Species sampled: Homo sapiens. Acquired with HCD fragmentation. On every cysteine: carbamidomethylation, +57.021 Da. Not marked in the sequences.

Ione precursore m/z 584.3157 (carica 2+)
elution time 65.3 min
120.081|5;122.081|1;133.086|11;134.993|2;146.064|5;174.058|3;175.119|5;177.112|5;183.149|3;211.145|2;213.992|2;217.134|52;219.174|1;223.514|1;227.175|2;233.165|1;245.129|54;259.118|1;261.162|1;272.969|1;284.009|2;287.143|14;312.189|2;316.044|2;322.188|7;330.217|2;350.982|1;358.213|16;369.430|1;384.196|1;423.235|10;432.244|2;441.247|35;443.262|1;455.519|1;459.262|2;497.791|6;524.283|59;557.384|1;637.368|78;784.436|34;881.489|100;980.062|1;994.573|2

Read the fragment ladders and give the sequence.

The 2+ precursor ion, m/z 584.3157, has neutral mass 1166.617 Da.

We read the y series from the C-terminus, starting from water plus a proton (19.018):
y1 175.119: +156.101 = R
y2 322.188: +147.069 = F
y3 423.235: +101.047 = T
y4 524.283: +101.048 = T
y5 637.368: +113.085 = L/I
y6 784.436: +147.068 = F
y7 881.489: +97.053 = P
y8 994.573: +113.084 = L/I
From: last y ion; to: whole peptide (MH+); difference: 173.05 = M with the terminal +42.01

b-ion series, N-terminus onward, starting at 1.007 (a proton):
b1 174.058: +173.051 = M with the terminal +42.01
b2 287.143: +113.085 = L/I
b3 384.196: +97.053 = P

With a calculated mass of 1166.616 Da, [Acetyl]-MLPFITTFR is the matched peptide. The steps do not tell L from I, so the letters chosen there are not shown by the ladders.

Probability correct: 99%
What each peak is: 120.081: imm. F; 146.064: a1; 174.058: b1; 175.119: y1; 183.149: LP-CO internal; 211.145: LP internal; 217.134: PF-CO internal; 233.165: FI-CO internal; 245.129: PF internal; 261.162: FI internal; 287.143: b2; 322.188: y2; 358.213: LPF internal; 384.196: b3; 423.235: y3; 432.244: y7-H2O++; 441.247: y7++; 459.262: PFIT internal; 497.791: y8++; 524.283: y4; 637.368: y5; 784.436: y6; 881.489: y7; 994.573: y8